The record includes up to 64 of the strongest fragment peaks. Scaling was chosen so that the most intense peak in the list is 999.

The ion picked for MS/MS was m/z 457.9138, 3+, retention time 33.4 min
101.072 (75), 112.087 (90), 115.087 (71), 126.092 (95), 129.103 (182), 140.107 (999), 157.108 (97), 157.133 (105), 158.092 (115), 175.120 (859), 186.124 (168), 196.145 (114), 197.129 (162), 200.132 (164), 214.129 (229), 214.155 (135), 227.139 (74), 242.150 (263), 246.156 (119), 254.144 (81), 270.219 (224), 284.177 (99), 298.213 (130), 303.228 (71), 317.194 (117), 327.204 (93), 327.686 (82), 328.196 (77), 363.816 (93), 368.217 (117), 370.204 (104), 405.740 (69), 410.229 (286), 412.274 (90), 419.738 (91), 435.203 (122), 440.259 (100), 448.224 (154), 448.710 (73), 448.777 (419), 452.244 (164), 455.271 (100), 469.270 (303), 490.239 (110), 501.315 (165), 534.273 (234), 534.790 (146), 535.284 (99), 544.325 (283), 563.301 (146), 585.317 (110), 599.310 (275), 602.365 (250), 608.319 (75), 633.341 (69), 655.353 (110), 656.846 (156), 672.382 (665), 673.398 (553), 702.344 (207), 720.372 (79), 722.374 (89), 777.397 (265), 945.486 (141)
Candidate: RRNPAGSVVMER
How sure: 99%
Elemental formula: C55H98N22O17S
Monoisotopic mass: 1370.7201 Da
Error: -0.4 ppm
Intensity explained: 34%
Bonds covered: 10 of 11
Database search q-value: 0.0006
Protein: Pyridoxal kinase (PDXK, O00764)
Location: 207-218
Measured neutral mass: 1370.720 Da
Residues whose order the peaks leave open: P4-A5
Annotation: {"175.120": "y1", "469.270": "b9^2", "410.229": "b3-NH3", "599.310": "b11^2", "777.397": "y7", "534.273": "y4", "214.129": "b3^2", "452.244": "parent-NH3^3", "534.790": "b10^2", "945.486": "y9", "435.203": "y3", "158.092": "y1-NH3", "370.204": "b7^2", "157.108": "b2^2", "419.738": "b8^2", "112.087": "Imm-R-NH3", "722.374": "b7-NH3", "254.144": "b4-NH3^2", "720.372": "y6", "608.319": "y11^2", "633.341": "y5"}

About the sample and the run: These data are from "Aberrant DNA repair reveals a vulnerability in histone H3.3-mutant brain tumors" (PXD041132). The sample analysed here came from Homo sapiens. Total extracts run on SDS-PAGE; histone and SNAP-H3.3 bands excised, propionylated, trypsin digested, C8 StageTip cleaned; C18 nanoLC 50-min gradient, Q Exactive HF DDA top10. Conditions of this sample: strain: U2OS; material: cells (histone gel bands from total extract). The enzyme used for digestion was trypsin. For these measurements the instrument was Q Exactive HF and fragmentation was done by HCD.